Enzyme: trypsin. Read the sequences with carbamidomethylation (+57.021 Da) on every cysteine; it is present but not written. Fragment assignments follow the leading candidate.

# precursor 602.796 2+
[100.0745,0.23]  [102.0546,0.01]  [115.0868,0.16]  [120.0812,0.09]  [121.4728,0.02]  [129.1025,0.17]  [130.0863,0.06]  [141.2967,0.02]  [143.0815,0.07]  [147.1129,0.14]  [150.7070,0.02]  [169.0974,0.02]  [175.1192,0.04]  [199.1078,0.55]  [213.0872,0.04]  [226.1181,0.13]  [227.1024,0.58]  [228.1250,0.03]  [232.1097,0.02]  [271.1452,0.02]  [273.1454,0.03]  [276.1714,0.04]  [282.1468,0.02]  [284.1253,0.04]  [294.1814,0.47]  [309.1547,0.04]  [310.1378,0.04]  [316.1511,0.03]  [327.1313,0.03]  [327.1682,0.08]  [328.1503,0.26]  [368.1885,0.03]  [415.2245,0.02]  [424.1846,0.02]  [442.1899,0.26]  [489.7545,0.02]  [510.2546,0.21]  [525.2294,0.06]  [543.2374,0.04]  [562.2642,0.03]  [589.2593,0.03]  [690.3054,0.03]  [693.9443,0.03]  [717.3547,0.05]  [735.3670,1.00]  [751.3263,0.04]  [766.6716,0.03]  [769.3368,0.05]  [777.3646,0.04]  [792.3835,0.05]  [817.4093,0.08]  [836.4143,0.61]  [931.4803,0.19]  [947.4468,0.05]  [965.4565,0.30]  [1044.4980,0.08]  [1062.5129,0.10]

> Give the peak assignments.
  147.1129 y1+
  294.1814 y2+
  510.2546 y4+
  735.3670 y6+
  368.1885 y6++
  836.4143 y7+
  965.4565 y8+
  1062.5129 y9+
  143.0815 b2+
  129.1025 y1-H2O+
  130.0863 y1-NH3+
  276.1714 y2-H2O+
  717.3547 y6-H2O+
  947.4468 y8-H2O+
  1044.4980 y9-H2O+
  115.0868 a2+
  169.0974 int AP
  199.1078 int TP
  226.1181 int PQ
  227.1024 int PE
  309.1547 int TPQ-H2O
  310.1378 int PET-H2O
  327.1682 int TPQ
  328.1503 int PET
  442.1899 int PQTD
  589.2593 int PQTDF
  102.0546 imm(E)
  120.0812 imm(F)

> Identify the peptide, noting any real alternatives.
AAPETPQTDFK (0.99)

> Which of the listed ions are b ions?
b2.

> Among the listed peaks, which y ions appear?
y1, y2, y4, y6, y7, y8 and y9.

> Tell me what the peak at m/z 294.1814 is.
m/z 294.1814 is y2+: the last 2 residues (FK), charge 1+.